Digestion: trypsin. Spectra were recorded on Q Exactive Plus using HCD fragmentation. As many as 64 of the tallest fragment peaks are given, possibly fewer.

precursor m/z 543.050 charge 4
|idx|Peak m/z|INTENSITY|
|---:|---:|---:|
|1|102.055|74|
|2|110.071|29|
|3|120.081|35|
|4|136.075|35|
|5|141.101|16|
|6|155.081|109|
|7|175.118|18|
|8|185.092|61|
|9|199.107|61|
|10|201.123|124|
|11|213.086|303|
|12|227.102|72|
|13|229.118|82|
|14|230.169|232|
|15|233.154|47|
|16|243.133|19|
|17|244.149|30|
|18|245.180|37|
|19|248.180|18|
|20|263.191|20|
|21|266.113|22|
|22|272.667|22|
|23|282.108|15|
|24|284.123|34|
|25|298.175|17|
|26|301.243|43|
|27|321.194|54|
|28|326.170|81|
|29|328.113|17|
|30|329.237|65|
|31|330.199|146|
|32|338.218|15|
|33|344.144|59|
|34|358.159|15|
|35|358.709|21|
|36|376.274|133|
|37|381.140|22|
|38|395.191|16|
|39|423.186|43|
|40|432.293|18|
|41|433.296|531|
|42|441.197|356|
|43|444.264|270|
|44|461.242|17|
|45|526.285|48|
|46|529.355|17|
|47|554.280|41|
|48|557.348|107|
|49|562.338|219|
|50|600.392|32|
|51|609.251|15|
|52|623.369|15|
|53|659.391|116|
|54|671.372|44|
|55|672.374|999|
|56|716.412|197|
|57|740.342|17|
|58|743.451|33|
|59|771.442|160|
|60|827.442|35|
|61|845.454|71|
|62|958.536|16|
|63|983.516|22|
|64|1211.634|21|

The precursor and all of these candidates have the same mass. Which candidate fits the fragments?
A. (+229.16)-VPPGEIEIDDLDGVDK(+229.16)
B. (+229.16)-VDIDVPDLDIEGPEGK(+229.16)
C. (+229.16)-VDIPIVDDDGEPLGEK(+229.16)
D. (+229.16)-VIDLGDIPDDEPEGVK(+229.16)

(+229.16)-VDIDVPDLDIEGPEGK(+229.16), labeled B. b and y ions with a match: 2 for A, 16 for B, 8 for C and 4 for D.

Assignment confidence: good, 90%
Identified fragments: 672.374 b4, 433.296 y2, 441.197 PDLD internal, 213.086 PD internal, 444.264 b2, 230.169 cleaved tag, 562.338 y3, 716.412 y5, 771.442 b5, 330.199 y4(2+), 376.274 y1, 201.123 DI-CO internal, 659.391 y4, 155.081 GP internal, 557.348 b3, 229.118 DI internal, 326.170 PDL internal, 102.055 immonium E, 227.102 PE internal, 845.454 y6, 329.237 b1, 185.092 PD-CO internal, 199.107 PE-CO internal, 344.144 DID internal, 321.194 y4-H2O(2+), 301.243 a1, 554.280 PDLDI internal, 827.442 y6-H2O, 284.123 EGP internal, 743.451 a5, 266.113 EGP-H2O internal, 983.516 b7, 272.667 y3-H2O(2+), 1211.634 b9, 358.709 y5(2+), 243.133 IE internal, 529.355 a3, 958.536 y7, 358.159 DIE internal